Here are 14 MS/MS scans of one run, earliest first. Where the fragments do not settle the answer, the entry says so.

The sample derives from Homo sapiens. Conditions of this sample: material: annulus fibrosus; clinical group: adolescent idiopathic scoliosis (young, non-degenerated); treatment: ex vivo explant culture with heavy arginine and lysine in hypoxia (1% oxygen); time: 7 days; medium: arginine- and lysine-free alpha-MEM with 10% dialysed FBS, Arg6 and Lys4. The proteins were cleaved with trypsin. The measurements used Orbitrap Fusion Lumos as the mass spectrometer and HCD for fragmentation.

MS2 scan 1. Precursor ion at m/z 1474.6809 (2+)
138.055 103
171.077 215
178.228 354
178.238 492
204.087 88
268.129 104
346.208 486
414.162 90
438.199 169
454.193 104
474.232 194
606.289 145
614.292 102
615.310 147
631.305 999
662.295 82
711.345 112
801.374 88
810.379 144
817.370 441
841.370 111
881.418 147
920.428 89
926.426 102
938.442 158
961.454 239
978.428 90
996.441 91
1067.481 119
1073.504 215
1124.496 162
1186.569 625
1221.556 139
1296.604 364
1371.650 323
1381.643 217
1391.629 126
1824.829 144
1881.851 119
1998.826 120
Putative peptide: GEP[Oxidation]GPP[Oxidation]GPAGFAGPP[Oxidation]GADGQP[Oxidation]GAKGEP[Oxidation]GDAGAK [35%] or something unlisted [65%]
Ion assignments: 346.208 [y4]; 631.305 [y7]; 817.370 [y9]; 1186.569 [y13]; 1371.650 [y15]; 1824.829 [y20]; 1881.851 [y21]; 1296.604 [y29 2+]; 1381.643 [y31 2+]; 454.193 [b5]; 996.441 [b11]; 1067.481 [b12]; 1124.496 [b13]; 1221.556 [b14]; 1391.629 [b16]; 978.428 [b11-H2O]; 171.077 [internal P[Oxidation]G]; 268.129 [internal P[Oxidation]GP]; 414.162 [internal DGQP[Oxidation]]; 438.199 [internal P[Oxidation]GPP[Oxidation]G]

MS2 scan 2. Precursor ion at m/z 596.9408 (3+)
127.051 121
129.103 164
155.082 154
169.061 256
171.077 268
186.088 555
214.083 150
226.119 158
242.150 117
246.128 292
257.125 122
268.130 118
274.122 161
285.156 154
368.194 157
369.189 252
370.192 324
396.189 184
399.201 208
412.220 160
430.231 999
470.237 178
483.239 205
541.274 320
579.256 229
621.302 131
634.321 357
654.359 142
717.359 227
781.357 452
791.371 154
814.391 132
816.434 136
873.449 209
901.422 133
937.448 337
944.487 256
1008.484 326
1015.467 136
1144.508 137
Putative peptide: [Carbamidomethyl]-NSLC[Carbamidomethyl]IENSC[Carbamidomethyl]IAAHDK [30%] or something unlisted [70%]
Ion assignments: 399.201 [y3]; 470.237 [y4]; 541.274 [y5]; 654.359 [y6]; 814.391 [y7]; 901.422 [y8]; 1015.467 [y9]; 1144.508 [y10]; 129.103 [y1-H2O]

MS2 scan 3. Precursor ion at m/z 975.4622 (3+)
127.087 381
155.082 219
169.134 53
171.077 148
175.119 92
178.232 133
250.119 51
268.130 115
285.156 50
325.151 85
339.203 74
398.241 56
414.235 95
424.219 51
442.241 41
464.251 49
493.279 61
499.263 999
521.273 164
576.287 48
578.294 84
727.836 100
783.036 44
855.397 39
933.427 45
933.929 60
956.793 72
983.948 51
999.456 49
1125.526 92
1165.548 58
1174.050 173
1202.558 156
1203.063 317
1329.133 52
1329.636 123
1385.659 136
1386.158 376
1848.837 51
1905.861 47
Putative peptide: GPP[Oxidation]GPVGPP[Oxidation]GLTGPAGEP[Oxidation]GREGSP[Oxidation]GADGPP[Oxidation]GR [35%] or something unlisted [65%]
Ion assignments: 175.119 [y1]; 442.241 [y4]; 499.263 [y5]; 855.397 [y9]; 999.456 [y11]; 727.836 [y15 2+]; 933.427 [y20 2+]; 983.948 [y21 2+]; 1125.526 [y24 2+]; 1174.050 [y25 2+]; 1202.558 [y26 2+]; 1329.133 [y29 2+]; 1385.659 [y30 2+]; 155.082 [b2]; 268.130 [b3]; 325.151 [b4]; 521.273 [b6]; 578.294 [b7]; 1165.548 [y25-NH3 2+]; 250.119 [b3-H2O]; 127.087 [a2]; 493.279 [a6]; 171.077 [internal P[Oxidation]G]; 424.219 [internal P[Oxidation]GPVG]; 464.251 [internal PP[Oxidation]GPV]; 933.929 [y20 2+ M+1]; 1203.063 [y26 2+ M+1]; 1329.636 [y29 2+ M+1]; 1386.158 [y30 2+ M+1]

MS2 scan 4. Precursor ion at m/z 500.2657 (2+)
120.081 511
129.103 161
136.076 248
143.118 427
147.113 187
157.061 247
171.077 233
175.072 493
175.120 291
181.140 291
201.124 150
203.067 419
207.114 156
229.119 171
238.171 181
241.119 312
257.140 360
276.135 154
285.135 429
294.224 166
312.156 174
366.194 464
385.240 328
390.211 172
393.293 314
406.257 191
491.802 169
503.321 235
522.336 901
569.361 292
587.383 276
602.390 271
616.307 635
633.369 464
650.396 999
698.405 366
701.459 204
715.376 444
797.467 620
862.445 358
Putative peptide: DSFQEVLR[Label:13C(6)] [99%]
Share of listed intensity explained: 38%
Ion assignments: 181.140 [y1]; 294.224 [y2]; 393.293 [y3]; 522.336 [y4]; 650.396 [y5]; 797.467 [y6]; 203.067 [b2]; 633.369 [y5-NH3]; 175.072 [a2]; 120.081 [Imm-F]

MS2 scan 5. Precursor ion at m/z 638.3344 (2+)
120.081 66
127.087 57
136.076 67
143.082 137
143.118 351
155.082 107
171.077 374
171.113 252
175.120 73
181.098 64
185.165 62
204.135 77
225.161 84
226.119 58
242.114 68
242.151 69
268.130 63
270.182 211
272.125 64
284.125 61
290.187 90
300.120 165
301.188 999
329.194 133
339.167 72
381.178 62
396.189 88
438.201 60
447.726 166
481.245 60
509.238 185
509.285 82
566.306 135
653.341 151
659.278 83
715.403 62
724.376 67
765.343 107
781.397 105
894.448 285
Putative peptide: not identified

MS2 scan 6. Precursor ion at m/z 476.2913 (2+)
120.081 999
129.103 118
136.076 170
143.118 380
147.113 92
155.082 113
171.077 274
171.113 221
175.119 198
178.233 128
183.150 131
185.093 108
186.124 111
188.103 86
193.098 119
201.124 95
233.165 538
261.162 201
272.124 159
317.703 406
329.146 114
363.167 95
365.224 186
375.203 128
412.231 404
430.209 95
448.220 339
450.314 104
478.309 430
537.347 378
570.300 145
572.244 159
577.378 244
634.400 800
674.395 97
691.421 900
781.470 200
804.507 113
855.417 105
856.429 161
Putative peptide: FLNVLSPR[Label:13C(6)] [99%]
Share of listed intensity explained: 39%
Ion assignments: 365.224 [y3]; 478.309 [y4]; 577.378 [y5]; 691.421 [y6]; 804.507 [y7]; 261.162 [b2]; 375.203 [b3]; 674.395 [b6]; 233.165 [a2]; 120.081 [Imm-F]

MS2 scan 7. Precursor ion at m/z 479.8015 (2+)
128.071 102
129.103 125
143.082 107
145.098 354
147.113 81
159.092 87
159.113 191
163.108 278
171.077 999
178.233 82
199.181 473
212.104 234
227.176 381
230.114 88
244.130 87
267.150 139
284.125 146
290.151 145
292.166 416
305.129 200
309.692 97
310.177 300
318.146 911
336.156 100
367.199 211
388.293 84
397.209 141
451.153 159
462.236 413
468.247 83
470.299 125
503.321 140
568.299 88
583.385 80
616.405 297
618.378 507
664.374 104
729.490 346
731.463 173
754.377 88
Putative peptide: [Carbamyl]-SVLLDKIK [35%] or something unlisted [65%]
Ion assignments: 147.113 [y1]; 388.293 [y3]; 503.321 [y4]; 616.405 [y5]; 729.490 [y6]; 230.114 [b2]; 129.103 [y1-H2O]; 212.104 [b2-H2O]

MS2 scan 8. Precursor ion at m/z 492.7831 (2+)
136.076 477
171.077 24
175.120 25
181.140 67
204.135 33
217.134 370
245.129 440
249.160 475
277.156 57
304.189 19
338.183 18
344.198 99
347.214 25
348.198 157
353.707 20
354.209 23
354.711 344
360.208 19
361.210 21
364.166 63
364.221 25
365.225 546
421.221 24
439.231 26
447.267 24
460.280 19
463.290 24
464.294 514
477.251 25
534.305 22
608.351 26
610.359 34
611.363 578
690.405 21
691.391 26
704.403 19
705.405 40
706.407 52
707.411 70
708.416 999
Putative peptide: YLPFVPSR[Label:13C(6)] [90%]
Share of listed intensity explained: 89%
Ion assignments: 181.140 [y1]; 365.225 [y3]; 464.294 [y4]; 611.363 [y5]; 708.416 [y6]; 354.711 [y6 2+]; 277.156 [b2]; 347.214 [y3-H2O]; 348.198 [y3-NH3]; 447.267 [y4-NH3]; 690.405 [y6-H2O]; 691.391 [y6-NH3]; 249.160 [a2]; 217.134 [internal PF-CO]; 245.129 [internal PF]; 344.198 [internal PFV]; 136.076 [Imm-Y]

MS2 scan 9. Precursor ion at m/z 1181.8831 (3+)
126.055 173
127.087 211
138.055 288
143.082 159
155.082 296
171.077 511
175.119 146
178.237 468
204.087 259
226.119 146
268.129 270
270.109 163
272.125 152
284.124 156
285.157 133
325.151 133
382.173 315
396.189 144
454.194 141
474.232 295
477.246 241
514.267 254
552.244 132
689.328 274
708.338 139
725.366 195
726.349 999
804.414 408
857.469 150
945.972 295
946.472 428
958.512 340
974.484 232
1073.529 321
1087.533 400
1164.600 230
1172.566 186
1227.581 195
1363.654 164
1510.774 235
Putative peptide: EGPGPEDTVQDNLGAAGAEEEQEEHQK[Label:2H(4)]C[Carbamidomethyl]QQPR[Label:13C(6)] [25%] or MEAEETMEC[Carbamidomethyl]LQEFPEHHKMILDRLNEQR [25%] or something unlisted [50%]
The fragments do not clearly separate these candidates.
Ion assignments (best match): 284.124 [b3]

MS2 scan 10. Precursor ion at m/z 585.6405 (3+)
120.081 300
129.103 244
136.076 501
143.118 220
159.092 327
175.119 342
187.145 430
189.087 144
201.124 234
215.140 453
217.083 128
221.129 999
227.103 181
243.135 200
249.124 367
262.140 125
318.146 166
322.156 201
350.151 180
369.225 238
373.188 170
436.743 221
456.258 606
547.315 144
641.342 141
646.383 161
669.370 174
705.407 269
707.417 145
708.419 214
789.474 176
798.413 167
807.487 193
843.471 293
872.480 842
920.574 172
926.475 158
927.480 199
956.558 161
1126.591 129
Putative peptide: TFSVWYVPEVTGTHK[Label:2H(4)] [70%] or something unlisted [30%]
Ion assignments: 547.315 [y5]; 646.383 [y6]; 872.480 [y8]; 436.743 [y8 2+]; 249.124 [b2]; 318.146 [b3-H2O]; 221.129 [a2]; 373.188 [internal SVW]; 120.081 [Imm-F]; 136.076 [Imm-Y]; 159.092 [Imm-W]

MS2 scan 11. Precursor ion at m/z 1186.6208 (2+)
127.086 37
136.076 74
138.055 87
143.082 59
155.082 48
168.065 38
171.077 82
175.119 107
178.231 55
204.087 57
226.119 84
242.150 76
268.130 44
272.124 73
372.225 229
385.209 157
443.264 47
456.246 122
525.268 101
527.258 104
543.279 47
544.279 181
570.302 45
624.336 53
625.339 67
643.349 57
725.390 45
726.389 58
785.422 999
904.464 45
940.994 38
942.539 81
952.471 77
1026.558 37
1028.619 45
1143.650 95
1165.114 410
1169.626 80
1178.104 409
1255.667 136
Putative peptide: [Carbamyl]-VVYSPVDGTRPSESIVVPGNTR [40%] or something unlisted [60%]
Ion assignments: 175.119 [y1]; 544.279 [y5]; 643.349 [y6]; 942.539 [y9]; 1255.667 [y12]; 785.422 [y15 2+]; 940.994 [y18 2+]; 143.082 [b1]; 242.150 [b2]; 527.258 [y5-NH3]; 625.339 [y6-H2O]; 725.390 [y7-NH3]; 1178.104 [precursor-NH3 2+]; 127.086 [internal PG-CO]; 155.082 [internal PG]; 272.124 [internal VDG]; 136.076 [Imm-Y]

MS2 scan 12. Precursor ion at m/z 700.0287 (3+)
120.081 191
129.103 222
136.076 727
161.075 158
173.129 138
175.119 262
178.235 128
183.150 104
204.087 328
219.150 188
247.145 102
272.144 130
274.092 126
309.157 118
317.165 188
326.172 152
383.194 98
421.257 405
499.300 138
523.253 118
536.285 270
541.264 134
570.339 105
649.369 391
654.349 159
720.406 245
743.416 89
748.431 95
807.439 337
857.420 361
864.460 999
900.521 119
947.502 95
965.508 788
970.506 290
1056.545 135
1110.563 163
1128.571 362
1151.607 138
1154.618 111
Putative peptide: [Carbamidomethyl]-MKPLDGSALYTGSALDFVR [65%] or something unlisted [35%]
Ion assignments: 175.119 [y1]; 421.257 [y3]; 536.285 [y4]; 649.369 [y5]; 720.406 [y6]; 807.439 [y7]; 864.460 [y8]; 965.508 [y9]; 1128.571 [y10]; 317.165 [b2]; 857.420 [b8]; 970.506 [b9]; 947.502 [y9-H2O]; 1110.563 [y10-H2O]; 161.075 [a1]; 219.150 [internal FV-CO]; 247.145 [internal FV]; 326.172 [internal PLD]; 383.194 [internal PLDG]; 541.264 [internal PLDGSA]; 120.081 [Imm-F]; 136.076 [Imm-Y]

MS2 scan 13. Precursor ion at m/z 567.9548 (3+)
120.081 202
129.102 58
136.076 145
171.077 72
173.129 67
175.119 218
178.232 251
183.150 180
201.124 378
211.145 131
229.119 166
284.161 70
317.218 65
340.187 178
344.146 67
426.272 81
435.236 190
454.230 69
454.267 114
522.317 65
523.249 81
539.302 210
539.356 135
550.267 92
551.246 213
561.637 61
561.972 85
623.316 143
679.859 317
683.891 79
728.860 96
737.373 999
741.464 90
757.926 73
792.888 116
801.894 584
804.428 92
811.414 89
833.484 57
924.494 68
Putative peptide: VEDIIEAINTFPYR with a sodium ion in place of a proton (+21.982 Da); the site is not settled [40%] or something unlisted [60%]
Ion assignments: 175.119 [y1]; 435.236 [y3]; 623.316 [y10 2+]; 679.859 [y11 2+]; 737.373 [y12 2+]; 801.894 [y13 2+]; 229.119 [b2]; 344.146 [b3]; 728.860 [y12-NH3 2+]; 792.888 [y13-H2O 2+]; 201.124 [a2]; 120.081 [Imm-F]; 136.076 [Imm-Y]

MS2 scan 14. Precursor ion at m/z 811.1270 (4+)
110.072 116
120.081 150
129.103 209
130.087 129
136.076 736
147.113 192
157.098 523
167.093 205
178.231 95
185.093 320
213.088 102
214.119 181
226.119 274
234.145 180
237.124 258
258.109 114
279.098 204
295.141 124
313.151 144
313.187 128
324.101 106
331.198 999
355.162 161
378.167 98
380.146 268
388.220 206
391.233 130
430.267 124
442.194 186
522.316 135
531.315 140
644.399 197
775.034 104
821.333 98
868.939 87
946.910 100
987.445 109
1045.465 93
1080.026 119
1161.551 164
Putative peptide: SPQETYDVYC[Carbamidomethyl]YVDH[Carbamidomethyl]LDGDVFHLTVPSK [45%] or SPQETYDVYC[Carbamidomethyl]YVDHLDGDVFH[Carbamidomethyl]LTVPSK [10%] or SPQETYDVYC[Carbamidomethyl]YVDHLDGD[Carbamidomethyl]VFHLTVPSK [5%] or SPQETYDVYC[Carbamidomethyl]YVDHLD[Carbamidomethyl]GDVFHLTVPSK [5%] or something unlisted [35%]
The fragments leave the site open.
Ion assignments (best match): 147.113 [y1]; 234.145 [y2]; 331.198 [y3]; 430.267 [y4]; 531.315 [y5]; 644.399 [y6]; 391.233 [y7 2+]; 868.939 [y15 2+]; 1080.026 [y18 2+]; 1161.551 [y19 2+]; 185.093 [b2]; 313.151 [b3]; 442.194 [b4]; 821.333 [b7]; 129.103 [y1-H2O]; 130.087 [y1-NH3]; 313.187 [y3-H2O]; 295.141 [b3-H2O]; 157.098 [a2]; 226.119 [internal PQ]; 258.109 [internal QE]; 279.098 [internal YD]; 324.101 [internal YC[Carbamidomethyl]]; 355.162 [internal PQE]; 378.167 [internal YDV]; 380.146 [internal TYD]; 110.072 [Imm-H]; 120.081 [Imm-F]; 136.076 [Imm-Y]